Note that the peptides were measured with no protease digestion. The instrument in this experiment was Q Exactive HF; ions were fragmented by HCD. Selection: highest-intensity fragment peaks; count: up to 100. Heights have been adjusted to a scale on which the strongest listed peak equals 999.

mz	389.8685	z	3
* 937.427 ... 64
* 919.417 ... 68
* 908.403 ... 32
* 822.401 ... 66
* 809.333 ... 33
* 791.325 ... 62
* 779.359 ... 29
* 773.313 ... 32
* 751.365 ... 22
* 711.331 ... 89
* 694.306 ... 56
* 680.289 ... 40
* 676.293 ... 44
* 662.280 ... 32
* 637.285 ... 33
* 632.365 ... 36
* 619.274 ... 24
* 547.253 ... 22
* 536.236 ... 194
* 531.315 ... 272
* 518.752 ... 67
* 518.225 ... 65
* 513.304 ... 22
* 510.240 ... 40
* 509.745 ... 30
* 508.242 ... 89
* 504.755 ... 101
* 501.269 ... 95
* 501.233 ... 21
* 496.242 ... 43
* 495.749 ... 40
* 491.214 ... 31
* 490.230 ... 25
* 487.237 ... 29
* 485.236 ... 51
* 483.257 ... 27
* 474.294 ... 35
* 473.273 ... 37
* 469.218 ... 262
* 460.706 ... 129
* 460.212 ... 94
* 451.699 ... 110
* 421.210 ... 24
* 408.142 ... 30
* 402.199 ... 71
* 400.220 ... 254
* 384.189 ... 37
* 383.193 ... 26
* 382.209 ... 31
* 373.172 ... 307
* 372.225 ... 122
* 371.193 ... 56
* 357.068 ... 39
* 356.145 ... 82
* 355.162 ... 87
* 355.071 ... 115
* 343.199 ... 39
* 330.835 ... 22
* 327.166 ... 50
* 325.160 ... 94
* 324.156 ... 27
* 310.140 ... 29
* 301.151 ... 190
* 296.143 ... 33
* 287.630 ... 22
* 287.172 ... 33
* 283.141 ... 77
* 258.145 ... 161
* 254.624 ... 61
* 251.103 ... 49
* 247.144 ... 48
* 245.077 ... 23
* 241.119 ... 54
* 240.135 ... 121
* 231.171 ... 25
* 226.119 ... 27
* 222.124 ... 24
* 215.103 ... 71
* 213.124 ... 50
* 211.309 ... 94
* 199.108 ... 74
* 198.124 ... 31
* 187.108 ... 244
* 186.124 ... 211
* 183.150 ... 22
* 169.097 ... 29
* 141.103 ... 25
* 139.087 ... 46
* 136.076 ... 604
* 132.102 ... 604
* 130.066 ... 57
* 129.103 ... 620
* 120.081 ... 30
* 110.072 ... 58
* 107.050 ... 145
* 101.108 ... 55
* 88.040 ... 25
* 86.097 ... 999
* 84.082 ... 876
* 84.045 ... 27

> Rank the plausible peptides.
KEDYTGKDVL, very high

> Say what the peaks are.
immonium E-H2O (84.045); immonium K-NH3 (84.082); immonium L/I (86.097); immonium D (88.040); a1 (101.108); y1 (132.102); immonium Y (136.076); internal-GK (186.124); internal-DV-CO (187.108); internal-DV (215.103); y2 (231.171); b2-H2O (240.135); b2-NH3 (241.119); internal-ED (245.077); b2 (258.145); internal-TGK (287.172); internal-GKD (301.151); b5-H2O^2 (310.140); internal-KDV (343.199); b3-H2O (355.162); b3-NH3 (356.145); b3 (373.172); internal-GKDV (400.220); internal-TGKD (402.199); internal-EDY (408.142); b8-H2O^2 (460.212); b8-NH3^2 (460.706); b8^2 (469.218); y4 (474.294); a4 (508.242); b9-H2O^2 (509.745); b9-NH3^2 (510.240); y5-H2O (513.304); b4-H2O (518.225); b9^2 (518.752); y5 (531.315); b4 (536.236); b5-H2O (619.274); y6 (632.365); b5 (637.285); b6-H2O (676.293); b6 (694.306); b7 (822.401); b8-H2O (919.417); b8 (937.427)